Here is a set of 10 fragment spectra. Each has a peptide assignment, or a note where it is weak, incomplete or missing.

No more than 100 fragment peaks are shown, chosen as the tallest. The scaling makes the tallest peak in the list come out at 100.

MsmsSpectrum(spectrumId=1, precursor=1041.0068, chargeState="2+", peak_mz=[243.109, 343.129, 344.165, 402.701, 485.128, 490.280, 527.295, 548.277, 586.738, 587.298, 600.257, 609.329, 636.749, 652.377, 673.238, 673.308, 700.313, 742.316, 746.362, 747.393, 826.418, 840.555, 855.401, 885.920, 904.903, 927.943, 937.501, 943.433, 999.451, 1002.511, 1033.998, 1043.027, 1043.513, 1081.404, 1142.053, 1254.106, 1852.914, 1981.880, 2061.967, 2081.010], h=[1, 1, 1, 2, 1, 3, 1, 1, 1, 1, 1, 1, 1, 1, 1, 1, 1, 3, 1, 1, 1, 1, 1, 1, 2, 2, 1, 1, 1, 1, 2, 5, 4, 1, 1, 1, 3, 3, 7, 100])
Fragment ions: y4 at 490.280 | y5-H2O at 587.298 | b5 at 600.257 | y6 at 742.316 | y7 at 855.401
Likeliest peptide: VENQENVSNLVIDDTELK with a sodium ion in place of a proton (+21.982 Da); the site is not settled
Assignment confidence: 0.40

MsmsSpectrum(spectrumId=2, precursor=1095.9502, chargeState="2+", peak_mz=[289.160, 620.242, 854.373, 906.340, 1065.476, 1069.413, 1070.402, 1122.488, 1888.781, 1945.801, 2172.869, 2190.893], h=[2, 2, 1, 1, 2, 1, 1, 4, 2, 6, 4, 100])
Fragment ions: y3 at 289.160 | b6 at 620.242 | y10 at 854.373 | b10 at 906.340 | y13 at 1065.476 | b11 at 1069.413 | y14 at 1122.488 | y22 at 1888.781 | y23 at 1945.801 | parent at 2190.893
Likeliest peptide: NMGGPYGGGN[Deamidated]YGPGGSGGSGGYGGR
Assignment confidence: 0.85
Taxon: Mus musculus

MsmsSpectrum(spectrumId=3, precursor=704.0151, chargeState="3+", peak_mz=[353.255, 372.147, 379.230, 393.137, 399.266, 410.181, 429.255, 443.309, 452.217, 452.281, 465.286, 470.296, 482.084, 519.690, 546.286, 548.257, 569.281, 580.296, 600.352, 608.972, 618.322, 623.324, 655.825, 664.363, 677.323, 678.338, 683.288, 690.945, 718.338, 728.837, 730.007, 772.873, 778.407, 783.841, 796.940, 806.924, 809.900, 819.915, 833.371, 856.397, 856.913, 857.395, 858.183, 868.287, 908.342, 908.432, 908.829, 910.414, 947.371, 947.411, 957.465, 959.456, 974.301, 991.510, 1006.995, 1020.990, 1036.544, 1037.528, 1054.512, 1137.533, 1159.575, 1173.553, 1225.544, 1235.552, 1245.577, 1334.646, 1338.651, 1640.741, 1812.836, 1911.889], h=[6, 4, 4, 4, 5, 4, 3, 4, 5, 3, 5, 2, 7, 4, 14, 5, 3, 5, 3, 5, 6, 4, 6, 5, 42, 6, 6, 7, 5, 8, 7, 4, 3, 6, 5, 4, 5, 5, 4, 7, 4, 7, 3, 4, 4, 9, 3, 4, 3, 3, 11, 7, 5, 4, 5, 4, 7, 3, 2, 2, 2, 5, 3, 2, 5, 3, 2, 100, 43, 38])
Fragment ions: internal-SPD[Cation:Na]A at 393.137 | b4 at 399.266 | b5-H2O at 452.281 | b5 at 470.296 | y5 at 546.286 | y6 at 677.323 | y13++ at 728.837 | y16++ at 856.397 | y9 at 1054.512 | b13 at 1334.646 | y15 at 1640.741 | y17 at 1812.836 | y18 at 1911.889
Likeliest peptide: VVVTAPSPDAPMFVMGVNEK with a sodium ion in place of a proton (+21.982 Da); the site is not settled
Assignment confidence: 0.40

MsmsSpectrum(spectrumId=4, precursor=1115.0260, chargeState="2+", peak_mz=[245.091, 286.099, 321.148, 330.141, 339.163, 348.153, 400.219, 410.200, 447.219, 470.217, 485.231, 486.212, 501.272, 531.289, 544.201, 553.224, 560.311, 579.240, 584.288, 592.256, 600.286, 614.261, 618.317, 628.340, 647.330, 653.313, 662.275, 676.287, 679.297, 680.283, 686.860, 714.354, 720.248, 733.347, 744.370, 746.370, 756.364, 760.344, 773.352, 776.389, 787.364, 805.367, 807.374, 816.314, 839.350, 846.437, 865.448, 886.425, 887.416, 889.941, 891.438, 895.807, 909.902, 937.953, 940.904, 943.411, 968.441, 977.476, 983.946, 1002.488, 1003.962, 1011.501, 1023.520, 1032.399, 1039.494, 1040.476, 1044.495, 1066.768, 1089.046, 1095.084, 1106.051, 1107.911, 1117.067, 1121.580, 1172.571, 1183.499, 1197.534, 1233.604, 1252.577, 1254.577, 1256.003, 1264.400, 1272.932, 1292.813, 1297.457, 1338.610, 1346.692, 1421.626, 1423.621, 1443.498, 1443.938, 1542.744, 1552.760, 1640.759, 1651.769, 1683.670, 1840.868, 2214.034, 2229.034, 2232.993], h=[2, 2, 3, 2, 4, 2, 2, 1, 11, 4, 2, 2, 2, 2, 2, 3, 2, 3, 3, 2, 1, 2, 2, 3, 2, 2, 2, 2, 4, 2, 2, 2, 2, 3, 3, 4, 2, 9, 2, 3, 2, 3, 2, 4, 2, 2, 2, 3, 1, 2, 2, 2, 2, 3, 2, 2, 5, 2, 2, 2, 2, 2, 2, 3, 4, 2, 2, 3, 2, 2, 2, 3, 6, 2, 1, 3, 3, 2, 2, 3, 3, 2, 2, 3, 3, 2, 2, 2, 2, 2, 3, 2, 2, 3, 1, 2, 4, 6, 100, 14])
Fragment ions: b3-H2O at 330.141 | b3 at 348.153 | y3-NH3 at 400.219 | b4 at 447.219 | b5 at 560.311 | b6 at 647.330 | y7-H2O at 787.364 | y7 at 805.367 | b9 at 846.437 | y8 at 968.441 | b10 at 977.476 | b12-H2O at 1172.571 | y11 at 1252.577 | b16 at 1640.759 | y16-H2O at 1651.769 | parent at 2229.034
Likeliest peptide: PSYVLSGAAMNVAYTDGDLER
Assignment confidence: 0.85
Taxon: Mus musculus

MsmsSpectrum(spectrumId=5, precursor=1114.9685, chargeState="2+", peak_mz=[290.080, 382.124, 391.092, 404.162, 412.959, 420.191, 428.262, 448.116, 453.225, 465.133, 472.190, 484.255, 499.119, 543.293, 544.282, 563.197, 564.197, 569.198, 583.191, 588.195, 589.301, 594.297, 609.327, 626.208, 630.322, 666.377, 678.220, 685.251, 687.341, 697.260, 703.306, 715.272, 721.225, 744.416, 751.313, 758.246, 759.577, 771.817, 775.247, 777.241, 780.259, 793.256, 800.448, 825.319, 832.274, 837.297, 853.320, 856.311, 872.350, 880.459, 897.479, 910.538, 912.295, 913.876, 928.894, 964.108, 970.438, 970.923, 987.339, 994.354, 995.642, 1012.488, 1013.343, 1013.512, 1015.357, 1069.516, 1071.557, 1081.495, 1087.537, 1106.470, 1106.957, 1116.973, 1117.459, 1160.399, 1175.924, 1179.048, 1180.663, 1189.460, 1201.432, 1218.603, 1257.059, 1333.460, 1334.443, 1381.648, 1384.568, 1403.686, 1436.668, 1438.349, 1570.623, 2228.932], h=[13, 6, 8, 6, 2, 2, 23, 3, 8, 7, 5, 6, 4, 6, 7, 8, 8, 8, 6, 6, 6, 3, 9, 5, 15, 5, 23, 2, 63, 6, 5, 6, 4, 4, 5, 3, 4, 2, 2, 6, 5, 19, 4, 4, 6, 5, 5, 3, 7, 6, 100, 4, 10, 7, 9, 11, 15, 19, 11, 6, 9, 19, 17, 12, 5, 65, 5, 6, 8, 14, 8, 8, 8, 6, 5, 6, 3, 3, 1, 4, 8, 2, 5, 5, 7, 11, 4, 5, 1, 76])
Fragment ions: b2 at 290.080 | internal-C[Carbamidomethyl]DD at 391.092 | y4 at 428.262 | internal-C[Carbamidomethyl]DDG at 448.116 | y5 at 543.293 | b4 at 563.197 | y6 at 630.322 | b5 at 678.220 | y7 at 687.341 | b6-H2O at 775.247 | b6 at 793.256 | b7-H2O at 832.274 | y9-NH3 at 880.459 | y9 at 897.479 | y17++ at 913.876 | y18++ at 970.438 | y10 at 1012.488 | b8 at 1013.343 | y11 at 1069.516 | parent-NH3++ at 1106.470 | b9 at 1160.399 | y14 at 1436.668 | parent at 2228.932
Likeliest peptide: C[Carbamidomethyl]ELC[Carbamidomethyl]DDGYFGDPLGSN[Deamidated]GPVR
Assignment confidence: 0.99
Taxon: Mus musculus

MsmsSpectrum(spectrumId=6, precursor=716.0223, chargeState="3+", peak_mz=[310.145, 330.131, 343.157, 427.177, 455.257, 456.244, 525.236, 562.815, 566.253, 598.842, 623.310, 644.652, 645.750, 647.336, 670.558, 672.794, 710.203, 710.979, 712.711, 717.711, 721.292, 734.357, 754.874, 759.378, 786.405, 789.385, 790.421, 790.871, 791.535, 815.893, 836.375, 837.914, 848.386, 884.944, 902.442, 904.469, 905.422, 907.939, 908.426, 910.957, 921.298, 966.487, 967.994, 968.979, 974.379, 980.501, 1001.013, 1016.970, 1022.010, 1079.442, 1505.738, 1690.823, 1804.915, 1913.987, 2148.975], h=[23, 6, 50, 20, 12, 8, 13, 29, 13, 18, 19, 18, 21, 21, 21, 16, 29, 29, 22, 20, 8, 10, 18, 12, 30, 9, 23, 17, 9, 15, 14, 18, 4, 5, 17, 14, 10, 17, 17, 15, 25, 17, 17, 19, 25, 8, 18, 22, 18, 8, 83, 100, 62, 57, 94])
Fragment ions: internal-DVD at 330.131 | b3 at 343.157 | b4 at 456.244 | b6-H2O at 623.310 | y11++ at 647.336 | y6 at 786.405 | b8-NH3 at 836.375 | y16++ at 902.442 | y17++ at 966.487 | y8 at 980.501 | y13 at 1505.738 | y15 at 1690.823 | y17-H2O at 1913.987
Likeliest peptide: DVQLNAPDVDVHGPEWNLK
Assignment confidence: 0.90
Taxon: Mus musculus

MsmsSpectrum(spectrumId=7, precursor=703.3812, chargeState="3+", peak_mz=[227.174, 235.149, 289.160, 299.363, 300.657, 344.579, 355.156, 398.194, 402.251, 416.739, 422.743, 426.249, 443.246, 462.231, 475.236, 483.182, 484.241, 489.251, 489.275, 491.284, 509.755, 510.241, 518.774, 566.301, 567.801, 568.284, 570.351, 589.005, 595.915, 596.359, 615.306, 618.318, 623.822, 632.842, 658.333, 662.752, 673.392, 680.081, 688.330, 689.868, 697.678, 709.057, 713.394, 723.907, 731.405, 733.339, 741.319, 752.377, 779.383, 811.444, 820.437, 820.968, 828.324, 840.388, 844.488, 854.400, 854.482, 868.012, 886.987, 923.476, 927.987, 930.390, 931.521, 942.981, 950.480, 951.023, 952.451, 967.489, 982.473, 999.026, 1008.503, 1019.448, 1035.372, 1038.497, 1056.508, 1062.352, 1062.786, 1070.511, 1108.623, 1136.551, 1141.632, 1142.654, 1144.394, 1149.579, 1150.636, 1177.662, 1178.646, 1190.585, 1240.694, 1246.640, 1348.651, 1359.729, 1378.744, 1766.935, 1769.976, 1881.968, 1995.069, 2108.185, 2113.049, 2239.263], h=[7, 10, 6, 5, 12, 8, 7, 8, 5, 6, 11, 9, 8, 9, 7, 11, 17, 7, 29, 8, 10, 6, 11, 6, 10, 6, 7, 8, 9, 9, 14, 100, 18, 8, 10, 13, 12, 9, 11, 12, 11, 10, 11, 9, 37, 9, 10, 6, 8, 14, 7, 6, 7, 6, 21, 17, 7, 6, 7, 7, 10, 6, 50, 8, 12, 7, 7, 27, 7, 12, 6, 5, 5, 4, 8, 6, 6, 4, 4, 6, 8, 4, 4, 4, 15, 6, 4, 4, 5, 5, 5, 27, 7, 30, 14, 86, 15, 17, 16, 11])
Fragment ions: b2 at 227.174 | y2 at 289.160 | y5-H2O++ at 300.657 | y3 at 402.251 | y7++ at 422.743 | internal-SILE at 443.246 | b8-H2O++ at 475.236 | b8++ at 484.241 | y4 at 489.275 | y5 at 618.318 | b11-H2O++ at 623.822 | b11++ at 632.842 | y6-H2O at 713.394 | y6 at 731.405 | y14-NH3++ at 811.444 | y7 at 844.488 | y8 at 931.521 | b8 at 967.489 | b11-H2O at 1246.640 | b12-H2O at 1359.729 | y15 at 1766.935 | y16 at 1881.968 | y17 at 1995.069
Likeliest peptide: ILN[Deamidated]QRPEDPLSILESLNR
Assignment confidence: 0.50
Next best: ILNQ[Deamidated]RPEDPLSILESLNR, probability 0.15
Too few site-determining ions to place the modification firmly.

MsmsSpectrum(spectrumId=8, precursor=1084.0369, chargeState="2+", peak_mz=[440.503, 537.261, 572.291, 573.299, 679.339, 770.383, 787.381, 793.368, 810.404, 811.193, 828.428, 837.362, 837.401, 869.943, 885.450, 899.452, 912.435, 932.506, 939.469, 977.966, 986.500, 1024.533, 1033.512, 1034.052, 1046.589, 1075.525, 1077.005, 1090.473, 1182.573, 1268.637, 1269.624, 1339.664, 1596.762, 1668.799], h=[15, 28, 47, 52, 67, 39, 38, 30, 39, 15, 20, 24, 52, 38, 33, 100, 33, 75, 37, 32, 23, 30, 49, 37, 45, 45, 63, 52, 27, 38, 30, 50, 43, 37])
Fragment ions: y6 at 679.339 | b9-H2O at 810.404 | b9 at 828.428 | y8 at 837.401 | b10 at 899.452 | b11 at 986.500 | y22++ at 1033.512 | parent-NH3++ at 1075.525 | y13 at 1268.637 | y14 at 1339.664
Likeliest peptide: TVQTAAANAASTAATSAAQN[Deamidated]AFK
Assignment confidence: 0.50
Next best: TVQTAAANAASTAATSAAQ[Deamidated]NAFK, probability 0.10
Too few site-determining ions to place the modification firmly.

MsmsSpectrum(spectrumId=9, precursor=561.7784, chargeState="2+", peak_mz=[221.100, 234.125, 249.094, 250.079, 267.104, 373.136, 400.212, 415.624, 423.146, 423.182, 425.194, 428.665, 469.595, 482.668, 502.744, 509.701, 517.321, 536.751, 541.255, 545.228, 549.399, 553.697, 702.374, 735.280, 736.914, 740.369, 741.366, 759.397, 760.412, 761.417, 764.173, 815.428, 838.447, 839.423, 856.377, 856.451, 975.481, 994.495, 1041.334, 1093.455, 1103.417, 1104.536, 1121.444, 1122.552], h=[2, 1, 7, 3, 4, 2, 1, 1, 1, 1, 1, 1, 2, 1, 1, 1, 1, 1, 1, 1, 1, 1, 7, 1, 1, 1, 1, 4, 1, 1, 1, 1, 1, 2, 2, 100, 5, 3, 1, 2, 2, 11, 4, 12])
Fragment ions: b2-H2O at 249.094 | b2 at 267.104 | internal-GGEE at 373.136 | y6 at 702.374 | y7 at 759.397 | y8-H2O at 838.447 | y8-NH3 at 839.423 | y8 at 856.451 | parent at 1122.552
Likeliest peptide: EHPGGEEVLR
Assignment confidence: 0.60

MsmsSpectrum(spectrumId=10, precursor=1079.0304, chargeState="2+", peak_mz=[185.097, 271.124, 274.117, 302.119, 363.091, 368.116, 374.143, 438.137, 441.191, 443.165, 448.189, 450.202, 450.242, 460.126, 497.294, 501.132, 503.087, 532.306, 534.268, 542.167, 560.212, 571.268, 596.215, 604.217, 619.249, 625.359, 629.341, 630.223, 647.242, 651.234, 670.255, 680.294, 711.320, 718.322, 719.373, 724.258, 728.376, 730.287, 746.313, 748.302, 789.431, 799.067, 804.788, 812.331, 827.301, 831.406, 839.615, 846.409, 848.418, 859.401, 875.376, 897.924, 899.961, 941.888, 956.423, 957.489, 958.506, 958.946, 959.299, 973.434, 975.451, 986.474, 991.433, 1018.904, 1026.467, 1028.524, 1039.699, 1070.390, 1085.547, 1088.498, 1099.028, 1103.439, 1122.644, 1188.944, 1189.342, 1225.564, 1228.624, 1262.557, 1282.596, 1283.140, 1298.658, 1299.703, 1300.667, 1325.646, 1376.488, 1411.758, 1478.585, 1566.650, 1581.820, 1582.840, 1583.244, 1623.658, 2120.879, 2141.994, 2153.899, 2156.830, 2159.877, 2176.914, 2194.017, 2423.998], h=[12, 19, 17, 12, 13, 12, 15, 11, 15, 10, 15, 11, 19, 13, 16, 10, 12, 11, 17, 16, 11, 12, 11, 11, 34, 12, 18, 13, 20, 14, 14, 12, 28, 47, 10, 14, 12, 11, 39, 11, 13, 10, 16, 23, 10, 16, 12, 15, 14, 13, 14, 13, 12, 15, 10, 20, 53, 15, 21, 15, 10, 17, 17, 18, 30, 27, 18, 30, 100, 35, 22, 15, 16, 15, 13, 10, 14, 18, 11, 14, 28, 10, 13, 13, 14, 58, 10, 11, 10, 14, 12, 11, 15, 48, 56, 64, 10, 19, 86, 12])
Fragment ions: b3 at 363.091 | a6 at 619.249 | b6-NH3 at 630.223 | b6 at 647.242 | b7 at 746.313 | b8 at 859.401 | y10 at 957.489 | b9 at 973.434 | y11 at 1028.524 | y12 at 1085.547 | y14 at 1298.658
Likeliest peptide: SN[Deamidated]C[Carbamidomethyl]NVAVINVGAPAAGMNAAVR
Assignment confidence: 0.80
Next best: SNC[Carbamidomethyl]N[Deamidated]VAVINVGAPAAGMNAAVR, probability 0.05
Too few site-determining ions to place the modification firmly.
Taxon: Mus musculus

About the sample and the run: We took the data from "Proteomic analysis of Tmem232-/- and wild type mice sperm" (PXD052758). The specimen is from Mus musculus. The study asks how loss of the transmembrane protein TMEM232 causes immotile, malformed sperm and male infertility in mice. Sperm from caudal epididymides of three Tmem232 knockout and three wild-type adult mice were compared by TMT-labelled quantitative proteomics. Digestion enzyme: trypsin. Instrument | timsTOF Pro. The software merged each recognised isotope cluster into one peak at charge 1.